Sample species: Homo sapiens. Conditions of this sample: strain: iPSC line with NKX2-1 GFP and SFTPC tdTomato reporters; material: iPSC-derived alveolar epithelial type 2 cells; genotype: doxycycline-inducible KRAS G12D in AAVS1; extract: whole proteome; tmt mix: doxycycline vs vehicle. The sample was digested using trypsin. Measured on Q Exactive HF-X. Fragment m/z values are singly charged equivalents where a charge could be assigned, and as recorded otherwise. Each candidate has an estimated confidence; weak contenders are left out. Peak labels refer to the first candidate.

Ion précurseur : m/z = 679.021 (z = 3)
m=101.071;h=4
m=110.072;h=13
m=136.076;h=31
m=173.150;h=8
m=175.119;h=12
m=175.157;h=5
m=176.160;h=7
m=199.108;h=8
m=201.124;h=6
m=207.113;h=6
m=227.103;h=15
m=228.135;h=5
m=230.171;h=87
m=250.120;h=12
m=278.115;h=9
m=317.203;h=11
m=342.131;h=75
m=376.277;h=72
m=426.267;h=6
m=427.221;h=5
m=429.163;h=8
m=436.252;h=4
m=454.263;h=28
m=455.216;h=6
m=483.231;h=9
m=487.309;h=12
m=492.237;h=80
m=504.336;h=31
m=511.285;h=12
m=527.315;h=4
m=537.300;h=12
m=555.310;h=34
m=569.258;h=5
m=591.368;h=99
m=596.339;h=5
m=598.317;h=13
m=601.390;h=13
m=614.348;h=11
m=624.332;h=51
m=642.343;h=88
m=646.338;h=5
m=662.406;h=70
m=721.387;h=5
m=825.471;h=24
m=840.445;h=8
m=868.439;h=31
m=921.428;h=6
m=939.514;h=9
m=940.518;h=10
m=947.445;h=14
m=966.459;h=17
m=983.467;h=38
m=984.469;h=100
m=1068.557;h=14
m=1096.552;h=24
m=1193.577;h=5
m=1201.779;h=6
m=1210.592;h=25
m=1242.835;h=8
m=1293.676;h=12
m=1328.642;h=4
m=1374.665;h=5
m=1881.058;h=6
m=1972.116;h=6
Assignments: 101.07 Q immonium | 110.07 H immonium | 136.08 Y immonium | 199.11 internal PE-CO | 227.10 internal PE | 228.14 internal IN | 230.17 whole tag | 250.12 internal NY-CO | 278.12 internal NY | 317.20 b1 | 342.13 internal PED | 376.28 y1 | 426.27 a2 | 429.16 internal SPED | 436.25 b2-H2O | 454.26 b2 | 455.22 internal PEDI | 483.23 b7-H2O++ | 487.31 y2-NH3 | 492.24 b7++ | 504.34 y2 | 527.32 a3 | 537.30 b3-H2O | 555.31 b3 | 569.26 internal PEDIN | 591.37 y3 | 614.35 a4 | 624.33 b4-H2O | 642.34 b4 | 662.41 y4 | 721.39 b5-H2O | 825.47 y5 | 840.45 a6 | 868.44 b6 | 939.51 y6 | 940.52 y6 M+1 | 983.47 b7 | 1068.56 a8 | 1096.55 b8 | 1193.58 b9-NH3 | 1210.59 b9
Interpretation: [+229.1629]-SHTSPEDINYASQK[+229.1629]
How sure: firm, 99%
Modified residues: a TMT 6/10/11-plex tag on the N-terminus and a TMT 6/10/11-plex tag on K14; Elemental formula: C82[13C]8H141N21[15N]2O30; Bonds covered: 12 of 13; Neutral mass: 2034.041 Da